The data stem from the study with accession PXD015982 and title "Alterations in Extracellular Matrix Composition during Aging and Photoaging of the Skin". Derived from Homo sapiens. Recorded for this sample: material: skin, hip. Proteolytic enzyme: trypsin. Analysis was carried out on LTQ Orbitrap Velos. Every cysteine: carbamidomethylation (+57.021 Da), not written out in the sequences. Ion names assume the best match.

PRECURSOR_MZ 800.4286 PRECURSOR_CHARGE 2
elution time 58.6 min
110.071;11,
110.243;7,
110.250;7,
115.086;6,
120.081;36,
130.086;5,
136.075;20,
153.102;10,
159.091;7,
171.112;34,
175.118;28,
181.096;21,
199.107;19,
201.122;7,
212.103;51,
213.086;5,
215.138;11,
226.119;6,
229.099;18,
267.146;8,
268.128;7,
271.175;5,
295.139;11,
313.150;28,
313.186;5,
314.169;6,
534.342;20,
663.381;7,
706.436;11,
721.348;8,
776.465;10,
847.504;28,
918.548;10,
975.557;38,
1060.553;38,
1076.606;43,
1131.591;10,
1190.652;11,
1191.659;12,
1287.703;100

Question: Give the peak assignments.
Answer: y1 (175.118) | y4 (534.342) | y5 (663.381) | y6 (776.465) | y7 (847.504) | y8 (918.548) | y9 (975.557) | y10 (1076.606) | y11 (1190.652) | y12 (1287.703) | b3 (212.103) | b4 (313.150) | y2-NH3 (271.175) | b4-H2O (295.139) | int(PT-CO) (171.112) | int(PT-H2O) (181.096) | int(PT) (199.107) | int(GAAL) (313.186) | int(ALE) (314.169) | imm(F) (120.081) | y11 M+1 (1191.659)

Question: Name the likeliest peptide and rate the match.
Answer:
1. GGPTPNTGAALEFVLR, secure

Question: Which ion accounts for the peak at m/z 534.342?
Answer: The peak at m/z 534.342 belongs to y4, i.e. the last 4 residues (FVLR), charge 1+.

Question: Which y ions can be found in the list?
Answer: y1, y4, y5, y6, y7, y8, y9, y10, y11 and y12.

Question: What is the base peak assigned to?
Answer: m/z 1287.703 = y12; the last 12 residues (PNTGAALEFVLR), charge 1+.

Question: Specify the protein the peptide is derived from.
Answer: Collagen alpha-3(VI) chain (COL6A3, P12111), residues 1102 to 1117.